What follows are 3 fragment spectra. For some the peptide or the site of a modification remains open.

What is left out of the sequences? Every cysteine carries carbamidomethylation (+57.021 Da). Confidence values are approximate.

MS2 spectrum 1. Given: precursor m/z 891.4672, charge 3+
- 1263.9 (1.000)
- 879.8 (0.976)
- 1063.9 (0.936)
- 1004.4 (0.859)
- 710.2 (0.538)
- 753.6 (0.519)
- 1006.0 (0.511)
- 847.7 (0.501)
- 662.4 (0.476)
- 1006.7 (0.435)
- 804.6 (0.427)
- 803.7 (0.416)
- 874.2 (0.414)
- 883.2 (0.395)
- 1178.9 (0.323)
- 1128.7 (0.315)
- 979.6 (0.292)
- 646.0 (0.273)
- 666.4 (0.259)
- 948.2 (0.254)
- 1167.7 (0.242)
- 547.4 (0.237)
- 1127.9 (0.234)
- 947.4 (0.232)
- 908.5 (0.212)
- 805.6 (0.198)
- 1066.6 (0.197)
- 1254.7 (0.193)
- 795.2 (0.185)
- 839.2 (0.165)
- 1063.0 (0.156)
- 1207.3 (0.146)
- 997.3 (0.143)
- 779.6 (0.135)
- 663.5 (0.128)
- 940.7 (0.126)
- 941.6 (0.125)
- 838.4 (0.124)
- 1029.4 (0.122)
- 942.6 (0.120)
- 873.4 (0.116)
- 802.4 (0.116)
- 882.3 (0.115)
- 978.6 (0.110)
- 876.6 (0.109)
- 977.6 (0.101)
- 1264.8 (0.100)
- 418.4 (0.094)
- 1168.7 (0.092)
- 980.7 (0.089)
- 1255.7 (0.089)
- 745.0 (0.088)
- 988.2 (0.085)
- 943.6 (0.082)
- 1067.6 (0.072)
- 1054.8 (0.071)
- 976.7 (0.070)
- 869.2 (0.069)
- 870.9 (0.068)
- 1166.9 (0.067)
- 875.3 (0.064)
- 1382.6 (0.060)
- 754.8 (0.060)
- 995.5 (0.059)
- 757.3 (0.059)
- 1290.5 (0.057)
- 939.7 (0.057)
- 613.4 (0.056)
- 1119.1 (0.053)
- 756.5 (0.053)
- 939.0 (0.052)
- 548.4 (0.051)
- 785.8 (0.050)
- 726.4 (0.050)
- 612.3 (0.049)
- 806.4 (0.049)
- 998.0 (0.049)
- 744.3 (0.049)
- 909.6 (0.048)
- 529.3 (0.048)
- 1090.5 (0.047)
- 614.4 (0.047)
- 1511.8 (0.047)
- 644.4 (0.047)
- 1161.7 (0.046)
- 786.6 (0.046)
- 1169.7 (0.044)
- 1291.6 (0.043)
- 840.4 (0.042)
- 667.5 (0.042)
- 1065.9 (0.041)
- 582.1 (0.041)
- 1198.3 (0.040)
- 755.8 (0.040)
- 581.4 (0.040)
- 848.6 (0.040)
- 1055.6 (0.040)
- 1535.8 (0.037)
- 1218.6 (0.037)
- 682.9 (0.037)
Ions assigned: y7 = 779.6, y8 +P = 876.6, y15^2 = 803.7, y16^2 +S = 847.7, y18^2 +GE = 940.7, y20^2 +ED = 1063.0, b9 = 979.6, b10 +S = 1066.6, b18^2 = 947.4, y15-H2O^2 = 795.2, b9+i = 980.7, b10+i = 1067.6
Ranking:
- R(+6)ANSNEDGESVSSIQESPK(+4)ISAQPK(+4) (45%)
Measured neutral mass: 2671.380 Da

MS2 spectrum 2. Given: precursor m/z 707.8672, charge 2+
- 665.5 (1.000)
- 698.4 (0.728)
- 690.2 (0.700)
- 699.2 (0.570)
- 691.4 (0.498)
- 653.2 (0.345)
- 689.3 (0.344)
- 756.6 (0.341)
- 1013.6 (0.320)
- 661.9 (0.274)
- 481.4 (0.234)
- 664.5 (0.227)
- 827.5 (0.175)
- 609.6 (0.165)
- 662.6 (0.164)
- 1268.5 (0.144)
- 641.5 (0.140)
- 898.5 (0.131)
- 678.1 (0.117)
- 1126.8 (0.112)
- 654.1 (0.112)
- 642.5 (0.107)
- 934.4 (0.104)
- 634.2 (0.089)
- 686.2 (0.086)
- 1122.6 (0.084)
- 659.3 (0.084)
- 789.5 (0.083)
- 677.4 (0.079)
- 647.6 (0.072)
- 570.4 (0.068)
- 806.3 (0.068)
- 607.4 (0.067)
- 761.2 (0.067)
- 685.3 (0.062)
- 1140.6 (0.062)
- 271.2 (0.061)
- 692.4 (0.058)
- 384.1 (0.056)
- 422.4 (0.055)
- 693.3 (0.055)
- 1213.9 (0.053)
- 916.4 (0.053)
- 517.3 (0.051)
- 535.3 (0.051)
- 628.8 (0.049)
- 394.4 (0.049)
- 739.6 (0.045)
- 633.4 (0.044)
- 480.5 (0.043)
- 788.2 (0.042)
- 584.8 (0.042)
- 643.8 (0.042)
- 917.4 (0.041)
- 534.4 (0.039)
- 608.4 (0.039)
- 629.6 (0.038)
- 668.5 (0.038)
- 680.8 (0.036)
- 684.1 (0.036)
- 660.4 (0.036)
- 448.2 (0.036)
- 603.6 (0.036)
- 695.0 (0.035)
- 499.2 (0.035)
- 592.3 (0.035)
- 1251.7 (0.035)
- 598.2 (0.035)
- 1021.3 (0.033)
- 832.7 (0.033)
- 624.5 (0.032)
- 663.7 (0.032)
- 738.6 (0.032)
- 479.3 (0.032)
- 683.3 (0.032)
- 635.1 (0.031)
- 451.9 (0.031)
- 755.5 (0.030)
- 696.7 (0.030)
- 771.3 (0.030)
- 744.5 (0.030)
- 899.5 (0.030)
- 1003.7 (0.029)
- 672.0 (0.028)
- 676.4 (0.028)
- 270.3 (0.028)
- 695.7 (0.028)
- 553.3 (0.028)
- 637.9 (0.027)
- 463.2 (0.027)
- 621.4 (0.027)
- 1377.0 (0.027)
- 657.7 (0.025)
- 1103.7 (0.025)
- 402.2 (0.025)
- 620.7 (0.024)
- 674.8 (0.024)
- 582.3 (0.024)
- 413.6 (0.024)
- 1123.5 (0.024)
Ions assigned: y3 +LQK(+6) = 394.4, y4 +S = 481.4, y5 +Q = 609.6, y6 +F = 756.6, y7 +A = 827.5, y8 +A = 898.5, y9 +D = 1013.6, y10 +I = 1126.8, b4 = 402.2, b5 +D = 517.3, b7 +AA = 659.3, b9 +FQ = 934.4, y6-H2O = 738.6, y6-NH3 = 739.6, b3-H2O = 271.2, b6-H2O = 570.4, b7-H2O = 641.5, b8-NH3 = 789.5, precursor-H2O^2 = 698.4, b7+i = 660.4, y8+i = 899.5
Ranking:
- NSSIDAAFQSLQK(+6) (99%)
Precursor mass error: +0.2 ppm | Organism: Saccharomyces cerevisiae | Measured neutral mass: 1413.720 Da

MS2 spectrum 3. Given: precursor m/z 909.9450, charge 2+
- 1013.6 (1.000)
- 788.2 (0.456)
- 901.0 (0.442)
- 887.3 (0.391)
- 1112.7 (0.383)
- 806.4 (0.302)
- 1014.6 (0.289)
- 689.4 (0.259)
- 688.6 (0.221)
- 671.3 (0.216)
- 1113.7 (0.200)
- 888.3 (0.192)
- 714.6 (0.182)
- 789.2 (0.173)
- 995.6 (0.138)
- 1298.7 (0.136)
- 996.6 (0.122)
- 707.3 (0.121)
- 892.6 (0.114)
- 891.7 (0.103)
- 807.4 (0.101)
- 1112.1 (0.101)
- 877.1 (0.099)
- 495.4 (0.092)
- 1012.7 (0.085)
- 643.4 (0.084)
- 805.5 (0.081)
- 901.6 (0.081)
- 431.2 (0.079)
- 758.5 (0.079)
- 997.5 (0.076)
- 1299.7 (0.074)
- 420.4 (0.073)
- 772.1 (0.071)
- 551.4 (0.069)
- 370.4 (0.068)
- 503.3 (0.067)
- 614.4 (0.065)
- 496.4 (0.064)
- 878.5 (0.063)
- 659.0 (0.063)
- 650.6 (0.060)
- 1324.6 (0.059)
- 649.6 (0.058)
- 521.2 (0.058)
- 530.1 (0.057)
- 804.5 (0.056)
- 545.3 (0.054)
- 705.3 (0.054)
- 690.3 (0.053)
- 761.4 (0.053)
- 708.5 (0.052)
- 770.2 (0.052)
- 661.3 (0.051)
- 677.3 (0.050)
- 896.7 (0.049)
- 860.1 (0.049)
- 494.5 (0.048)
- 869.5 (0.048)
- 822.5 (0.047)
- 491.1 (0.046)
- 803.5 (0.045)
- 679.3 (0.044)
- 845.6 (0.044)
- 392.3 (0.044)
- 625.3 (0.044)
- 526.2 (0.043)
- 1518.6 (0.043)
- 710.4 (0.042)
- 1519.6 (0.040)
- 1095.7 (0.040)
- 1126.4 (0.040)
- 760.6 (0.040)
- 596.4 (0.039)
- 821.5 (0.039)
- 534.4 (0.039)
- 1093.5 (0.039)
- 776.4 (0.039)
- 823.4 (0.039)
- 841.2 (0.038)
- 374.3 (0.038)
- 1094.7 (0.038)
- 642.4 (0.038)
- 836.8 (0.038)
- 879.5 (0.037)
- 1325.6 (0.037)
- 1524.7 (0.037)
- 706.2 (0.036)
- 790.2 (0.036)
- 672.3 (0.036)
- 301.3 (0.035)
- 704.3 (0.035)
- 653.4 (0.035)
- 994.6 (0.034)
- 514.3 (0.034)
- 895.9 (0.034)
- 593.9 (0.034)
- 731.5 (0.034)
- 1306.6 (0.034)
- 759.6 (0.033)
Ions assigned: y4 = 420.4, y5 +M = 551.4, y6 +H = 688.6, y9 +VPE = 1013.6, y10 +V = 1112.7, y11 +W = 1298.7, y12^2 +E = 714.6, b3 +EFD = 392.3, b4 +E = 521.2, b5 +W = 707.3, b6 +V = 806.4, y5-NH3 = 534.4, y6-NH3 = 671.3, y9-H2O = 995.6, y10-NH3 = 1095.7, b4-H2O = 503.3, b5-H2O = 689.4, a5 = 679.3, precursor-H2O^2 = 901.0, y6-NH3+i = 672.3, b5-H2O+i = 690.3, b5+i = 708.5, b6+i = 807.4, y9+i = 1014.6, y10+i = 1113.7, y11+i = 1299.7
Ranking:
- EFDEWVVPEHMLGPK(+6) (99%)
Precursor mass error: +0.0 ppm | Organism: Saccharomyces cerevisiae | Measured neutral mass: 1817.875 Da

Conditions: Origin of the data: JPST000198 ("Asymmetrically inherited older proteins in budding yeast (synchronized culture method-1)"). Sampled organism(s): Saccharomyces cerevisiae. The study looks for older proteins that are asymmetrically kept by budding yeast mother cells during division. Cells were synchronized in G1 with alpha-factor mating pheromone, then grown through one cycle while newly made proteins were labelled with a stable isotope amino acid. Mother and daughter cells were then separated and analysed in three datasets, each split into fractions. Alpha-factor G1 arrest, one synchronized cycle with stable isotope amino acid pulse labelling of new proteins, separation of mother and daughter cells, protein fractionation into up to 24 fractions, LC-MS/MS on LTQ Orbitrap. The digesting enzyme was trypsin. The mass spectrometer was LTQ Orbitrap. Fragment tolerance: 0.5 m/z.